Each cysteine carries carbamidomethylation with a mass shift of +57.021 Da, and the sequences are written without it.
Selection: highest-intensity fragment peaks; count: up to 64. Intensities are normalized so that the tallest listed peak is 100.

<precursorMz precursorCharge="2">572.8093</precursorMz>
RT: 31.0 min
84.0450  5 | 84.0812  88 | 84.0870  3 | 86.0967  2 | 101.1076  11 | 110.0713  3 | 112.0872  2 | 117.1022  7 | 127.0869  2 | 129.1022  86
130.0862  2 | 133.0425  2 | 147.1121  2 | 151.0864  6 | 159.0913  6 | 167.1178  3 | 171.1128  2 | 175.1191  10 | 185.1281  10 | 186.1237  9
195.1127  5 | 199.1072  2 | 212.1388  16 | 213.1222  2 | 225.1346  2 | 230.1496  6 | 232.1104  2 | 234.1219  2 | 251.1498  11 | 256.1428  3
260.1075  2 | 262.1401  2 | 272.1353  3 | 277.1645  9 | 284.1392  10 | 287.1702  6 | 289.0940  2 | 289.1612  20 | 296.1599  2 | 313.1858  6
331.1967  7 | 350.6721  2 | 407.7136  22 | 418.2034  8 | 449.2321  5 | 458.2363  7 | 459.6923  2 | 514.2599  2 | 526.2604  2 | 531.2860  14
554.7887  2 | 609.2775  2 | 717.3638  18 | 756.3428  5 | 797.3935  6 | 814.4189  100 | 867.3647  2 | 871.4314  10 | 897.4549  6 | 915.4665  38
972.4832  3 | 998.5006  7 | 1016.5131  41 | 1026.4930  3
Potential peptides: {"KTTPWLENR": 0.99}
Molecular formula: C51H81N15O15; Monoisotopic mass: 1143.6037 Da; Protein match: F-actin cross-linking protein (DPMN_090261, A0A9D4KXE1); Location: 291-299; Residues the ladder does not order: none
Fragment ions: imm E-H2O (84.0450), imm K-NH3 (84.0812), imm L/I (86.0967), a1 (101.1076), imm R-NH3 (112.0872), imm W (159.0913), internal-TP-CO (171.1128), y1 (175.1191), internal-TP (199.1072), b2-H2O (212.1388), b2-NH3 (213.1222), b2 (230.1496), internal-PW-CO (256.1428), y2-NH3 (272.1353), internal-PW (284.1392), y2 (289.1612), b3-H2O (313.1858), b3 (331.1967), y5-NH3++ (350.6721), y6++ (407.7136), y3 (418.2034), y7-H2O++ (449.2321), y7++ (458.2363), y4-NH3 (514.2599), y4 (531.2860), y5 (717.3638), y6-NH3 (797.3935), y6 (814.4189), y7-H2O (897.4549), y7 (915.4665), y8-H2O (998.5006), y8 (1016.5131)

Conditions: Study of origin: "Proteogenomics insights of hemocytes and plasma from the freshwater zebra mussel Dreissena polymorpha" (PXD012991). Sample origin: Dreissena polymorpha. Proteolysis was carried out with trypsin. Data were collected on Q Exactive.